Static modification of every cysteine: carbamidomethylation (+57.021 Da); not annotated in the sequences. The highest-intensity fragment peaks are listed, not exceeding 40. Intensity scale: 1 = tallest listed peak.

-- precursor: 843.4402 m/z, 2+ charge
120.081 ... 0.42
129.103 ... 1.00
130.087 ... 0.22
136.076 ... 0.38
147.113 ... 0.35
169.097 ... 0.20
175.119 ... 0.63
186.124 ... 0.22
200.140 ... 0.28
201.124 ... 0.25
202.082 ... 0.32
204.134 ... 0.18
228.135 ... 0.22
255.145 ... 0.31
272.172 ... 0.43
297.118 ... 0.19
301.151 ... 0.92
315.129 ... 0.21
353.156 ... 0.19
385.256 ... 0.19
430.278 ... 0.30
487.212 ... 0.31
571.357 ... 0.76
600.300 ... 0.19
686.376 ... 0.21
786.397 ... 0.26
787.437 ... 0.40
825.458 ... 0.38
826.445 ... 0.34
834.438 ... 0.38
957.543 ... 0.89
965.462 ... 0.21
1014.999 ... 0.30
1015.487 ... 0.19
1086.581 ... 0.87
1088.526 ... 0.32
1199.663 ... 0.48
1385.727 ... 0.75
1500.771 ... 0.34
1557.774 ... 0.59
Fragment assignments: 169.097 b2-NH3+ | 175.119 y1+ | 186.124 b2+ | 255.145 y2-NH3+ | 272.172 y2+ | 301.151 b3+ | 385.256 y3+ | 487.212 b5+ | 571.357 y5+ | 600.300 b6+ | 787.437 y7+ | 834.438 parent-H2O++ | 957.543 y9+ | 1086.581 y10+ | 1199.663 y11+ | 1385.727 y13+ | 1557.774 y15+
Candidate: KGDGEIEGLTDSVLPR [99%]
Molecular formula: C71H120N20O27; Precursor mass error: +1.6 ppm; Intensity explained: 55%; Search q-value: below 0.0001; From protein: Small ribosomal subunit protein eS6 (rps-6, Q9NEN6); Residues whose order the peaks leave open: G4-E5, G8-L9, T10-D11, S12-V13

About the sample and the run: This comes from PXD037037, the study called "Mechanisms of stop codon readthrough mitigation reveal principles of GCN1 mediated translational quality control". Organisms in this study: Caenorhabditis elegans and Homo sapiens. Digestion enzyme: trypsin. The peptide ions were fragmented by HCD; the mass spectrometer was Q Exactive HF.